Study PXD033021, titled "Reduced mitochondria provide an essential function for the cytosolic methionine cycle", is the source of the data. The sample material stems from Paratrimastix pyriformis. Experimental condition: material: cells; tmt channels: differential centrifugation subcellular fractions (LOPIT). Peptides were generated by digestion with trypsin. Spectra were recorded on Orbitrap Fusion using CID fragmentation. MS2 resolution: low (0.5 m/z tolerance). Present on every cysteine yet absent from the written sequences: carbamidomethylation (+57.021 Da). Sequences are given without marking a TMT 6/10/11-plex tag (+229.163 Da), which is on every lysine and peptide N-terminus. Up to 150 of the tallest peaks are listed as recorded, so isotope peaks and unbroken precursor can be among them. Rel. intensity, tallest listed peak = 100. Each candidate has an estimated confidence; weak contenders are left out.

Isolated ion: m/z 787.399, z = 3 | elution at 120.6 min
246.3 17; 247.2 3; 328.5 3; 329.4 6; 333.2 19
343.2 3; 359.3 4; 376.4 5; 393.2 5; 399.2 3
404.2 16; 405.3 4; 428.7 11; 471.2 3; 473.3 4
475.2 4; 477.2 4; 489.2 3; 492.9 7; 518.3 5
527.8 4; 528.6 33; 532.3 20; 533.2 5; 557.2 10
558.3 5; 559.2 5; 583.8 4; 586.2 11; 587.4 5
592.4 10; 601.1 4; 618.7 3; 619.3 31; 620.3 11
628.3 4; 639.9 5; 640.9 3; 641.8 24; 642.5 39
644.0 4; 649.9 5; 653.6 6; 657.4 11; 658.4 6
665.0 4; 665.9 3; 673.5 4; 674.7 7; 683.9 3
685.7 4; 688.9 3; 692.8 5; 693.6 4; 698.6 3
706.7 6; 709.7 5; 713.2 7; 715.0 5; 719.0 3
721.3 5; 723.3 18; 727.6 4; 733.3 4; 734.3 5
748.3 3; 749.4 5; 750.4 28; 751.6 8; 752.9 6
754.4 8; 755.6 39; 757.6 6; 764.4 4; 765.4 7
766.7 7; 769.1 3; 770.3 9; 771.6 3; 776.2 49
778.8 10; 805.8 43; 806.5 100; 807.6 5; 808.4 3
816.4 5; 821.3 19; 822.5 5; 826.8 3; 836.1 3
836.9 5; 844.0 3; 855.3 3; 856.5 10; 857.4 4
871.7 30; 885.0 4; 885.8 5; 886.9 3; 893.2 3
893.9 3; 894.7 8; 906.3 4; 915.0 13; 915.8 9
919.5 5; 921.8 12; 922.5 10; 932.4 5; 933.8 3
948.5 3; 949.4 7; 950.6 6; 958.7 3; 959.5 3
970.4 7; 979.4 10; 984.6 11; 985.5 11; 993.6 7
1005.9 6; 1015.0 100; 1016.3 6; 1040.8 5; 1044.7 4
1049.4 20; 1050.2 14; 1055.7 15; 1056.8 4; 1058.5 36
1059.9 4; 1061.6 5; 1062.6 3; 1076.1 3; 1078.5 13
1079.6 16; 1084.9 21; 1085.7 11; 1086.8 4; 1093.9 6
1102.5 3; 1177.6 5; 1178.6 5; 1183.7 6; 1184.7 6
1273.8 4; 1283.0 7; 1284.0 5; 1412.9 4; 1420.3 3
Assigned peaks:
246.3  y2
333.2  y3
404.2  y4
405.3  y4 isotope
428.7  b6++
473.3  b2
532.3  y5
533.2  y5 isotope
586.2  b3
587.4  b3 isotope
592.4  b9++
619.3  y6
620.3  y6 isotope
641.8  b10++
657.4  b4
658.4  b4 isotope
750.4  y7
752.9  y14++
770.3  b12++
805.8  b13++
821.3  y8
822.5  y8 isotope
856.5  b6
857.4  b6 isotope
871.7  b14++
915.0  b15++
949.4  y9
979.4  b16++
984.6  b7
1015.0  b17++
1055.7  b8
1056.8  b8 isotope
1058.5  b18++
1078.5  y10
1177.6  y11
1183.7  b9
Match: DQLAQAQAQVEQAMSQASAR 0.99
Elemental formula: C93[13C]4H163N30[15N]O35S
Monoisotopic mass: 2359.1753 Da
Bond coverage: 16 of 19
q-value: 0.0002
Protein: Nucleoprotein TPR (PAPYR_10645, A0ABQ8U850)
Position in protein: 752-771
Neutral mass: 2359.175 Da